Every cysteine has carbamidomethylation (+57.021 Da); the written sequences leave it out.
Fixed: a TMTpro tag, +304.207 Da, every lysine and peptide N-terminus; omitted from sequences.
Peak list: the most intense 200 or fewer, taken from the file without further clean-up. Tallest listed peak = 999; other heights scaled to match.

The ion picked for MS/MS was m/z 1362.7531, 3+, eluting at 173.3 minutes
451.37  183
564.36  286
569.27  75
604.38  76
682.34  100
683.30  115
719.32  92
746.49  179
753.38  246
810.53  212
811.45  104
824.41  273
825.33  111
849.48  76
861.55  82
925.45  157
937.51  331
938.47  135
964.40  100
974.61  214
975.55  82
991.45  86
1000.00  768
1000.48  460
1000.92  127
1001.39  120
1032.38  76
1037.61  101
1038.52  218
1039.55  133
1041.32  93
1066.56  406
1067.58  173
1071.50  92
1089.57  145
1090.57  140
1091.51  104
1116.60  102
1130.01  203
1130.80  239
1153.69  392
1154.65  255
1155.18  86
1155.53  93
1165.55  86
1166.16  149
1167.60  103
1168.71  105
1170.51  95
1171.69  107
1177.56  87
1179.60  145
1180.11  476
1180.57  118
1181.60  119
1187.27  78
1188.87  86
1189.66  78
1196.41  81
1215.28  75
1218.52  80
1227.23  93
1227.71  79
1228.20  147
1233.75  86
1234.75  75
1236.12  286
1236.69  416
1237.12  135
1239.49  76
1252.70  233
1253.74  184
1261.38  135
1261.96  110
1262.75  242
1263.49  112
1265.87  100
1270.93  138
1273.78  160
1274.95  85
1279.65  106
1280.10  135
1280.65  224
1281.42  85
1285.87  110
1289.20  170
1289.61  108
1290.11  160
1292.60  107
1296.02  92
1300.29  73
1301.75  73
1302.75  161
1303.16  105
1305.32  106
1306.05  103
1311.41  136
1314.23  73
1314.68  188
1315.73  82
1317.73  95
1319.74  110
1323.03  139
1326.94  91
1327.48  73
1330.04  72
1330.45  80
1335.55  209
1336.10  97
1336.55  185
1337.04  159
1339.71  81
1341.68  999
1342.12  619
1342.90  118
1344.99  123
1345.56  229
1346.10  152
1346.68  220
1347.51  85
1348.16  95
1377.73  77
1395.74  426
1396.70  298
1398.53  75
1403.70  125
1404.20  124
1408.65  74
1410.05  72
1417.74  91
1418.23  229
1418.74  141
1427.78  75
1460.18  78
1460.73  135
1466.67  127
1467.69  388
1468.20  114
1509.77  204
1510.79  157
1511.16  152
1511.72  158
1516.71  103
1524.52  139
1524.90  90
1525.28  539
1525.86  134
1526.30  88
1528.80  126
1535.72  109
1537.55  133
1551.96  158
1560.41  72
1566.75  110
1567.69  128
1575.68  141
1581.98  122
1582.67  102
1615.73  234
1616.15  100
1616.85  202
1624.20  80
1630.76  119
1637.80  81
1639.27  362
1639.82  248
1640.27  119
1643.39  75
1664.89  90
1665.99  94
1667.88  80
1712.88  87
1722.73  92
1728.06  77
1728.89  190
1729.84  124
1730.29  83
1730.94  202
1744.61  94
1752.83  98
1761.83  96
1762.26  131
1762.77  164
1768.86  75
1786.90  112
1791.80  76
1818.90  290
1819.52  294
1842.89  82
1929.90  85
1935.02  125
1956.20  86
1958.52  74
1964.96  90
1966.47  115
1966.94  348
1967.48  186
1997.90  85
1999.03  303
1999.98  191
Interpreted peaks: 451.37 -> y1 +K | 564.36 -> y2 +L | 810.53 -> y4 +M[Oxidation]V | 925.45 -> y5 +D | 1153.69 -> y7 +DL | 1252.70 -> y8 +V | 1528.80 -> y10 +YL | 1728.89 -> y12 +IS | 1289.20 -> y17(2+) | 1403.70 -> y19(2+) +DN | 1460.18 -> y20(2+) +L | 569.27 -> b2 +TY | 682.34 -> b3 +L | 753.38 -> b4 +A | 824.41 -> b5 +A | 937.51 -> b6 +L | 1066.56 -> b7 +E | 1167.60 -> b8 +T | 1280.65 -> b9 +L | 1395.74 -> b10 +D | 1509.77 -> b11 +N | 1566.75 -> b12 +G | 1999.03 -> b13 +K | 1000.00 -> b13(2+) | 1180.11 -> b16(2+) +PYV | 1236.69 -> b17(2+) +I | 1279.65 -> b18(2+) +S | 1417.74 -> b20(2+) +YL | 1467.69 -> b21(2+) +V | 1525.28 -> b22(2+) +D | 1639.27 -> b24(2+) +LD | 1377.73 -> b10-H2O | 1408.65 -> b20-H2O(2+) | 1038.52 -> y6 or a7 | 811.45 -> y4 M+1 | 825.33 -> b5 M+1 | 938.47 -> b6 M+1 | 1067.58 -> b7 M+1 | 1154.65 -> y7 M+1 | 1253.74 -> y8 M+1 | 1396.70 -> b10 M+1 | 1567.69 -> b12 M+1 | 1729.84 -> y12 M+1 | 1999.98 -> b13 M+1
Putative peptide: TYLAALETLDNGKPYVISYLVDLDM[Oxidation]VLK - 0.90
Chemical formula: C170[13C]21H308N34[15N]6O54S
Precursor error: -11.2 ppm
Backbone bonds with an ion: 22 of 27
Species: Homo sapiens
Measured neutral mass: 4085.237 Da

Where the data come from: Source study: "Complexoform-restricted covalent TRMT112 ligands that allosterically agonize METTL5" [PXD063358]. In terms of species, the sample is from Homo sapiens. Conditions of this sample: strain: Ramos; material: cells; extract: streptavidin enrichment of probe-labelled proteins (protein-directed ABPP); method: TMT multiplex, MS3, Orbitrap; multiplexed conditions: DMSO or competitors FWG-1A, FWG-1B, FWG-2A, FWG-2B (50 µM, 3 h) followed by alkyne probes FWG-3A, FWG-3B, FWG-4A, FWG-4B (10 µM, 1 h); fraction: 10. The protease here was trypsin. Fragmentation was carried out by CID. Fragment tolerance: 0.5 m/z.